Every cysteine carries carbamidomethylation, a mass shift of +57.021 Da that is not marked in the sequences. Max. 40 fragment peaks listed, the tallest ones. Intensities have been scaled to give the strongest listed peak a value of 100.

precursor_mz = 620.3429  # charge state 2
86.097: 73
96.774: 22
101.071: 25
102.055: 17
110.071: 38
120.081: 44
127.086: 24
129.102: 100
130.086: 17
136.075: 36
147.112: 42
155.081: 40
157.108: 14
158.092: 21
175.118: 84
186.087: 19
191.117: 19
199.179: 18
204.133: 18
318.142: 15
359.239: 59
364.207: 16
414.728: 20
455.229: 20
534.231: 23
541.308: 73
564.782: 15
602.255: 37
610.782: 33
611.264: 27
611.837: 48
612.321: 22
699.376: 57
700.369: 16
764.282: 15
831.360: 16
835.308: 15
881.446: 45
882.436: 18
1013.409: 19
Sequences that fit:
* RVVADQPDALR (90%)
PTMs: none
Elemental formula: C52H90N18O17
Cleavages seen: 3 of 10
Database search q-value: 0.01
Neutral mass: 1238.671 Da
Identified fragments:
L/I immonium 86.10
Q immonium 101.07
y1-H2O 157.11
y1-NH3 158.09
y1 175.12
y3 359.24
b5 541.31
y6 699.38
b8 881.45

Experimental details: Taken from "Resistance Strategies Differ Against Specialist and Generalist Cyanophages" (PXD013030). Conditions of this sample: organism: Synechococcus; treatment: cyanophage infection. Digest: trypsin. Spectra from Q Exactive, fragmentation method HCD.